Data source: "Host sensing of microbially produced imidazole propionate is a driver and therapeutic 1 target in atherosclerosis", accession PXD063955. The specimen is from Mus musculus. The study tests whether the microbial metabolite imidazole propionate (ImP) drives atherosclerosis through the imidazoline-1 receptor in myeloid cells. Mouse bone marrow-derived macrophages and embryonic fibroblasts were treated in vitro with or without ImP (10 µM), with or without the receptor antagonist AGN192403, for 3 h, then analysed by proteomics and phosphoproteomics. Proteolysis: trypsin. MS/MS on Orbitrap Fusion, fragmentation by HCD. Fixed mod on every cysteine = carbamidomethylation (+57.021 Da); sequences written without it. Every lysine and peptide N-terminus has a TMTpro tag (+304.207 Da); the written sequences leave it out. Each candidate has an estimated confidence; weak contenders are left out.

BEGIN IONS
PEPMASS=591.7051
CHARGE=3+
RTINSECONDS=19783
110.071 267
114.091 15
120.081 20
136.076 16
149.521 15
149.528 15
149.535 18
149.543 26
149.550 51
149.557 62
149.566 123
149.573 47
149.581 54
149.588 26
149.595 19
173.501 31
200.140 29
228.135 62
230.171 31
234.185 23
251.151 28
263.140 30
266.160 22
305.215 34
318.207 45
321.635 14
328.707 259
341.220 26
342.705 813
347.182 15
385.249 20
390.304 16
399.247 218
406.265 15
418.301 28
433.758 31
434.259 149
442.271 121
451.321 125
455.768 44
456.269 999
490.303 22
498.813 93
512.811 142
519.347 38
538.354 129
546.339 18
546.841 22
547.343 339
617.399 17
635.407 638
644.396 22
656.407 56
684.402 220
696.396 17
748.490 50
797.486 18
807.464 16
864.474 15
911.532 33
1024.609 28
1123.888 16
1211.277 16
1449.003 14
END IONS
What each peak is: y1+ +K at 451.32, y2+ +S at 538.35, y3+ +P at 635.41, y3++ at 318.21, y4+ +I at 748.49, b1+ +E at 434.26, b2+ +L at 547.34, b3+ +H at 684.40, b3++ at 342.71, b4+ +I at 797.49, b4++ at 399.25, b5+ +N at 911.53, b5++ at 456.27, b6+ +L at 1024.61, b6++ at 512.81, y3-H2O+ at 617.40, a1+ at 406.27, a2+ at 519.35, a3+ at 656.41, int. IN-CO at 200.14, int. IN at 228.14, int. LH at 251.15, int. INL at 341.22, H immonium at 110.07, intact tag at 305.22
ID: ELHINLIPSK via the M+1 peak
How sure: strong, 90%
Other candidates: HLLENLNALK - very weak, 5%
Modifications: only the fixed ones; Share of listed intensity explained: 76%; Measured neutral mass: 1772.093 Da (M+1 peak)